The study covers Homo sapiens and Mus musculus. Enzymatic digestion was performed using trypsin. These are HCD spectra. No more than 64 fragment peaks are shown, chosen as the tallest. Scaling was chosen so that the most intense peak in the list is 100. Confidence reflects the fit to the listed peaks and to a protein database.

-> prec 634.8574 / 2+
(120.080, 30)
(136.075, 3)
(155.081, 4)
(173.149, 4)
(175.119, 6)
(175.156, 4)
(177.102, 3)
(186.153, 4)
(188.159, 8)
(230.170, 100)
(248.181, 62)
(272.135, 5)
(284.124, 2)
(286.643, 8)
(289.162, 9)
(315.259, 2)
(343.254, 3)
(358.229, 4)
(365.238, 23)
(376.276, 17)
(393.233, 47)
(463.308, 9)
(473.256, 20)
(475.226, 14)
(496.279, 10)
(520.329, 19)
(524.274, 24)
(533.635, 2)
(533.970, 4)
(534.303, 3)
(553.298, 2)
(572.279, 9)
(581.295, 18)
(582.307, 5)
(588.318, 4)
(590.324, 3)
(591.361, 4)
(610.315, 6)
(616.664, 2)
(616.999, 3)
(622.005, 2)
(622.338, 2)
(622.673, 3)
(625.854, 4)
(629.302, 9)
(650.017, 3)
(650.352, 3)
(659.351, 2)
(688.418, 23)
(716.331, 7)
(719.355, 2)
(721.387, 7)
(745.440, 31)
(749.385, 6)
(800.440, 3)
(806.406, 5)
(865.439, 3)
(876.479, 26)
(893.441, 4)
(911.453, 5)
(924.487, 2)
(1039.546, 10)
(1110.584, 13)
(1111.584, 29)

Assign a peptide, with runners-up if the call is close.
  [+229.1629]-YMGPAGSK[+229.1629]	99%

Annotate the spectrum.
230.170 cleaved tag; 393.233 b1; 745.440 y6; 876.479 y7; 524.274 b2; 365.238 a1; 688.418 y5; 520.329 y3; 581.295 b3; 376.276 y1; 496.279 a2; 463.308 y2; 721.387 a5; 749.385 b5; 806.406 b6; 591.361 y4; 625.854 parent-H2O^2; 893.441 b7; 136.075 Imm-Y; 865.439 a7; 553.298 a3

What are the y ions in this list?
y1, y2, y3, y4, y5, y6 and y7.

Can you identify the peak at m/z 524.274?
The ion observed at m/z 524.274 is b2. It represents the first 2 residues (YM), charge 1+.